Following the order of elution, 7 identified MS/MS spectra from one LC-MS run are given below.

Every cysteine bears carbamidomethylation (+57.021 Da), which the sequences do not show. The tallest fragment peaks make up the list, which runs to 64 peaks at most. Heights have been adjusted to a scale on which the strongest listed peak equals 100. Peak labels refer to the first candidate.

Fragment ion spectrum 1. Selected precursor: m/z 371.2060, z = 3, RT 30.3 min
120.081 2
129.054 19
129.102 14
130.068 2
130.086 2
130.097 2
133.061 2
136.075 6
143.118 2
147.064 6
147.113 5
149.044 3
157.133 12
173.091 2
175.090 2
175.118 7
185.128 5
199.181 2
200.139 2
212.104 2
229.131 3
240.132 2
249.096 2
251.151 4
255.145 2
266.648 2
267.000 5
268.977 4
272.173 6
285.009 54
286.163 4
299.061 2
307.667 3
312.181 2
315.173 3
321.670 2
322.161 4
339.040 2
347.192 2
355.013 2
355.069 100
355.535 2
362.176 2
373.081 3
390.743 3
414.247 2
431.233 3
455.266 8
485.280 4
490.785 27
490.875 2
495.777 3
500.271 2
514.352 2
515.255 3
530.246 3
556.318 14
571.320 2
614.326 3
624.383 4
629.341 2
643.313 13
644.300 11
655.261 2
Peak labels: y1 175.118, y2 272.173, y4 414.247, y6 624.383, y7²⁺ 390.743, y8²⁺ 455.266, y9²⁺ 490.785, y2-NH3 255.145, a2 175.090
ID: MAERPIAAPR (0.90)

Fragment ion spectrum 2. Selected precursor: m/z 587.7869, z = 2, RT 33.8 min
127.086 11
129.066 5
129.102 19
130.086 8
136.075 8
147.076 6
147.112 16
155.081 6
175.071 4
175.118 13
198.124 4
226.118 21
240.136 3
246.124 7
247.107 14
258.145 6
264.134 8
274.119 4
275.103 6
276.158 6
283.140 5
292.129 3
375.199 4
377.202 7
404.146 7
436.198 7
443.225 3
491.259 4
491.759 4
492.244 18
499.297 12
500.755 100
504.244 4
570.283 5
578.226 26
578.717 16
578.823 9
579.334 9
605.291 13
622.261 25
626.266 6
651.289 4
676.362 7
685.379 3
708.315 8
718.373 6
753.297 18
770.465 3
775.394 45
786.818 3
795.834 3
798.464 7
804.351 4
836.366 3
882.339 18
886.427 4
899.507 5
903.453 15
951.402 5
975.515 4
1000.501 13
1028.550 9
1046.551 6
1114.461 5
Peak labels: y1 175.118, y3 375.199, y4 504.244, y5 605.291, y6 718.373, y7 775.394, y8 903.453, y9 1000.501, y9²⁺ 500.755, b2 175.071, b6 570.283, y8-NH3 886.427, y8-H2O²⁺ 443.225, y9-NH3²⁺ 492.244, a2 147.076, internal PQG 283.140
ID: SSPQGLTEAER (0.99)
Looks chimeric with: QYEMGECTR [z=2] - b2 292.129, y3 436.198, y5 622.261, y6 753.297, y7 882.339

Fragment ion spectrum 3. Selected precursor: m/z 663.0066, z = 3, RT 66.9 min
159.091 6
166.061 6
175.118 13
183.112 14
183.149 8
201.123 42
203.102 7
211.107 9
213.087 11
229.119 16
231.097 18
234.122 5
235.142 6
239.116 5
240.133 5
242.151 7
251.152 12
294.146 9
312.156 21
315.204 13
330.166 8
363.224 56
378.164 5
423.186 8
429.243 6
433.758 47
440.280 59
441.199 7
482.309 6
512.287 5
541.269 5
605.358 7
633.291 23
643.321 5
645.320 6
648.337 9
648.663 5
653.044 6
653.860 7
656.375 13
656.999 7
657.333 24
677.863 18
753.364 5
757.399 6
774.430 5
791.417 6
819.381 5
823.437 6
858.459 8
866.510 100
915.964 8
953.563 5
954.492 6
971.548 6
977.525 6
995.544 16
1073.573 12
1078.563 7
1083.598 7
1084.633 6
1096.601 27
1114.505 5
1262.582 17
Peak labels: y1 175.118, y4 482.309, y6²⁺ 363.224, y8 953.563, y11²⁺ 677.863, y15²⁺ 915.964, b5 633.291, b6 819.381, b10 1262.582, b12²⁺ 753.364, y7-NH3 823.437, y9-NH3²⁺ 512.287, precursor-H2O³⁺ 656.999, precursor-NH3³⁺ 657.333, Imm-W 159.091
ID: RYTPDWQSLDSRPLPR (0.90)
Looks chimeric with: EVTEPLNLNPAK [z=2] - b2 229.119, y3 315.204, b3 330.166, y4 429.243, y6 656.375, y8 866.510, y10 1096.601

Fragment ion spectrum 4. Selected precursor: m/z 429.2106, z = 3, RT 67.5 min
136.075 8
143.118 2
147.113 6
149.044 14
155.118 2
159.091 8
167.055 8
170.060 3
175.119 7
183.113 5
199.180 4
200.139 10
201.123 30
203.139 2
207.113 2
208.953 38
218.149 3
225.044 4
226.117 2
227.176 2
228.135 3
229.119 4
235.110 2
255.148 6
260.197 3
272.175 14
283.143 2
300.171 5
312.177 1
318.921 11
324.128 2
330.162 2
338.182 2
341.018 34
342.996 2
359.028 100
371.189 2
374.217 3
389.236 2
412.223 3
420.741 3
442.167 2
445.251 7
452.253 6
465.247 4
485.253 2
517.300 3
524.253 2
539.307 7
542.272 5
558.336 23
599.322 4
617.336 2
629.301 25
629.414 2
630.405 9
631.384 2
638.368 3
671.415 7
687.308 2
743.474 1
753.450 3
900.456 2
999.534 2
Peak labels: y1 147.113, y2 218.149, y3²⁺ 183.113, y4 452.253, y5 599.322, b3 324.128, b5 524.253, b6 687.308, y2-H2O 200.139, y2-NH3 201.123, Imm-Y 136.075
ID: GEHLSYFSFAK (0.90)

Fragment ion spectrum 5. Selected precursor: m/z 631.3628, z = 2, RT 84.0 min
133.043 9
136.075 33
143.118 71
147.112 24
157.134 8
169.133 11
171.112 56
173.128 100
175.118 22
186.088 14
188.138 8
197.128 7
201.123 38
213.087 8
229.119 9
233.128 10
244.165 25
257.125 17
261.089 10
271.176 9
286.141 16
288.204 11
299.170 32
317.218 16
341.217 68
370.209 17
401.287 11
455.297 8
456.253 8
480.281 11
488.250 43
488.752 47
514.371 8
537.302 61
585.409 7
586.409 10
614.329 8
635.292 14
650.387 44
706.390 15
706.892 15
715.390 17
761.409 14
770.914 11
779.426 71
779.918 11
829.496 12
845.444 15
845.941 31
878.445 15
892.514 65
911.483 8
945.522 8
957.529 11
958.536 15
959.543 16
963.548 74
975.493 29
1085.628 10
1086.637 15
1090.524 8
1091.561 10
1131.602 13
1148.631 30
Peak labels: y1 147.112, y3 317.218, y4 480.281, y5 537.302, y6 650.387, y7 779.426, y8 892.514, y9 963.548, y11 1148.631, b2 171.112, b3 299.170, b4 370.209, y11-NH3 1131.602, a2 143.118, a3 271.176, internal GQ 186.088, internal GQA 257.125, Imm-Y 136.075
ID: LGQALELGYGLK (0.90)
Looks chimeric with: SLMEQDVKENEALLLR [z=3] - y1 175.118, b2 201.123, y2 288.204, y3 401.287, y4 514.371, y5 585.409, y8 957.529, y9 1085.628

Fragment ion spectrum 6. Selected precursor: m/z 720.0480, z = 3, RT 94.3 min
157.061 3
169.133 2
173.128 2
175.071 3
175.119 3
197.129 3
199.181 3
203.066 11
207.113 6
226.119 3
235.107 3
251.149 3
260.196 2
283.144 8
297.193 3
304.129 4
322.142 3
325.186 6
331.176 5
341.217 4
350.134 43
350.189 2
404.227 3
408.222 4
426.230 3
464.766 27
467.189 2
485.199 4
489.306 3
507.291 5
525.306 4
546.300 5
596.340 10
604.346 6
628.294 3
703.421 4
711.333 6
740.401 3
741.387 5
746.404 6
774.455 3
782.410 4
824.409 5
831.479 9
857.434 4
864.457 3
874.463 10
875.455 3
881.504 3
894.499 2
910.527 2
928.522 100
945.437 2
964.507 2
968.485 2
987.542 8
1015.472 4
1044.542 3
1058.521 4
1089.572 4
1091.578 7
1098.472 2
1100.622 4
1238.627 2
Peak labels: y2 260.196, y4 489.306, y6 746.404, y7 874.463, y8 987.542, y9 1100.622, y15²⁺ 864.457, b2 235.107, b9 945.437, b10 1058.521, y7-NH3 857.434, a2 207.113
ID: AYPVPTSDNILIQEQTQLK (0.90)

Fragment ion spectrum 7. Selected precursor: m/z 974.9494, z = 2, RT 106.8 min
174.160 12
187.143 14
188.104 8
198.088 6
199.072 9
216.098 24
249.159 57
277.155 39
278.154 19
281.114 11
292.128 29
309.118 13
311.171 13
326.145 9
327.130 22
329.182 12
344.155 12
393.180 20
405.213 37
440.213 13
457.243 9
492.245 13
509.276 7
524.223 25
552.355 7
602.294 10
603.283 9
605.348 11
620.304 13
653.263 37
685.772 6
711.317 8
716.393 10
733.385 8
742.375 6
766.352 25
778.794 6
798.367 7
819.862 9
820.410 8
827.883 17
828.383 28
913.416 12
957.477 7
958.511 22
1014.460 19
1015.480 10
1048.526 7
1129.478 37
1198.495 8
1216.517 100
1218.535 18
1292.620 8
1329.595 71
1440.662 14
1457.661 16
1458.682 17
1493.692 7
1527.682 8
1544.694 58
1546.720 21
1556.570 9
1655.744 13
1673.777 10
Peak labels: y2 278.154, y3 393.180, y4 524.223, y5 653.263, y6 766.352, y7 913.416, y8 1014.460, y9 1129.478, y10 1216.517, y11 1329.595, y12 1457.661, y13 1544.694, b2 277.155, b3 405.213, b4 492.245, b5 620.304, b6 733.385, b7 820.410, y10-H2O 1198.495, y13-NH3 1527.682, y14-NH3 1655.744, y14-H2O²⁺ 827.883, b5-H2O 602.294, b5-NH3 603.283, a2 249.159, internal QS-CO 188.104, internal QS-H2O 198.088, internal QS 216.098, internal YQ 292.128, internal SQL-H2O 311.171, internal QSQ-H2O 326.145, internal SQL 329.182, internal QSQ 344.155, internal QSQL 457.243, y14-H2O²⁺+i 828.383
ID: LYQSQLSDTFLEMDMK (0.99)

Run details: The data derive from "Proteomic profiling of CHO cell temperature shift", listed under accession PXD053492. The sample derives from Cricetulus griseus. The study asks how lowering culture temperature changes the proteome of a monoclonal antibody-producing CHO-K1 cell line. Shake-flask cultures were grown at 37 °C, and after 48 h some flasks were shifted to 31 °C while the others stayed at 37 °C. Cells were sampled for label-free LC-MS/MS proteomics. Sample details: strain: CHO-K1 (monoclonal antibody producing); material: cells; medium: SFM-II; treatment: 37 °C (no shift). The proteins underwent trypsin digestion. MS instrument: Orbitrap Eclipse | fragmentation: HCD.